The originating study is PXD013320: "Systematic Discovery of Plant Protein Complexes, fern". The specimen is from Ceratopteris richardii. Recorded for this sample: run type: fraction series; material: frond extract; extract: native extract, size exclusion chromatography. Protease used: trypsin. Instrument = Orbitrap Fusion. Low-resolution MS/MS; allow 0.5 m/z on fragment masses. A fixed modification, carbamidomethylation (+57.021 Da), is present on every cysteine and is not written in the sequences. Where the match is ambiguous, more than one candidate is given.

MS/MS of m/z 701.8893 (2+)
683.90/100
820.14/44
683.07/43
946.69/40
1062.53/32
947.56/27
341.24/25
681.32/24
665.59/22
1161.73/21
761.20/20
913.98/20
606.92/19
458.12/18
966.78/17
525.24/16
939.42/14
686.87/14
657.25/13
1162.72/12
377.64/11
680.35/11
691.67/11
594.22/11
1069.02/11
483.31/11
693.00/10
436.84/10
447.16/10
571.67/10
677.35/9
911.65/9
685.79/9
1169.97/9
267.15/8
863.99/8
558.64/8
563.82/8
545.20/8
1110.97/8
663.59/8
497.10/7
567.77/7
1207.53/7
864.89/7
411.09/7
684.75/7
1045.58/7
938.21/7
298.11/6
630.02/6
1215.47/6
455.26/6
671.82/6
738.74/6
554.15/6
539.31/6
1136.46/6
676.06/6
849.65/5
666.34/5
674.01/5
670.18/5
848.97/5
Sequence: LQSQPAPSPGVPPK
Estimated confidence: almost certain, 99%
Runners-up: none in contention
Modified residues: none; Elemental formula: C63H103N17O19; Calculated mass: 1401.7616 Da; Error: +1.7 ppm; Matched intensity: 25%; Backbone bonds with an ion: 6 of 13; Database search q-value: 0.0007; Source protein: Mitochondrial carnitine/acylcarnitine carrier-like protein (KP509_30G033000, A0A8T2R3E1); Residues: 32-45
Labelled peaks:
| m/z | ion |
|---|---|
| 341.24 | y3 |
| 554.15 | b5 |
| 594.22 | y6 |
| 681.32 | y7 |
| 693.00 | precursor-H2O^2 |
| 849.65 | y9 |
| 946.69 | y10 |
| 947.56 | y10 iso1 |
| 1045.58 | b11-NH3 |
| 1062.53 | b11 |
| 1161.73 | y12 |
| 1162.72 | y12 iso1 |